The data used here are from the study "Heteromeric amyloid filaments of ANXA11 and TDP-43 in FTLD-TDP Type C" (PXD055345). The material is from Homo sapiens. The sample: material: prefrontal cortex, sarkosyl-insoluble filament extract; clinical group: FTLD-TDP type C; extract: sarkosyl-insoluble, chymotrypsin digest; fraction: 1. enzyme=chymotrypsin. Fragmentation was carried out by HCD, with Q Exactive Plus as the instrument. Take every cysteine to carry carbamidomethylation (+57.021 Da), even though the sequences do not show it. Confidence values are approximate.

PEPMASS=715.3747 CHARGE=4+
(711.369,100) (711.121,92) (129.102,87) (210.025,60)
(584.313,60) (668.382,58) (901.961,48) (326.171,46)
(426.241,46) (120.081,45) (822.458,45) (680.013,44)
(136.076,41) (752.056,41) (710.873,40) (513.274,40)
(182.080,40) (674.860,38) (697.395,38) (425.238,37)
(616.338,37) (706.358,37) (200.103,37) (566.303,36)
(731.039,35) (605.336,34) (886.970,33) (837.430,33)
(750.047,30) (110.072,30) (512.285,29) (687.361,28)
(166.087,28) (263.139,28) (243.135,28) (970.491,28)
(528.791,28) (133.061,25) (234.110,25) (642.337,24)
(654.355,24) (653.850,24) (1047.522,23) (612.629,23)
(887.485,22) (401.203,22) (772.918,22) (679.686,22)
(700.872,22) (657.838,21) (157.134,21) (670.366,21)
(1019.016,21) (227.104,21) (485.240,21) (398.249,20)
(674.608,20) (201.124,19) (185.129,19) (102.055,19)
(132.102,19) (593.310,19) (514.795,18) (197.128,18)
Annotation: 182.080 [y1], 605.336 [y5], 772.918 [y13++], 837.430 [y14++], 901.961 [y15++], 970.491 [y16++], 1019.016 [y17++], 679.686 [y17+++], 1047.522 [y18++], 731.039 [y19+++], 750.047 [y20+++], 512.285 [b5], 668.382 [b7], 822.458 [b9], 528.791 [b11++], 593.310 [b12++], 657.838 [b13++], 752.056 [b21+++], 584.313 [b12-H2O++], 710.873 [precursor-H2O++++], 711.121 [precursor-NH3++++], 102.055 [E immonium], 110.072 [H immonium], 136.076 [Y immonium], 711.369 [precursor-NH3++++ 13C]
Possible peptides:
- RAQGVVGPGPHEEQRPYPQGLPGRLY: 90%
Mods: none | Molecular formula: C127H196N40O36 | Error: -1.4 ppm | Matched intensity: 44% | Backbone bonds with an ion: 11 of 25 | Protein match: Protein bassoon (BSN, Q9UPA5) | Location: 1956-1981 | Species: Homo sapiens | Observed mass: 2857.470 Da | Order not shown by the fragments: R1-V5, Q14-L21, P22-L25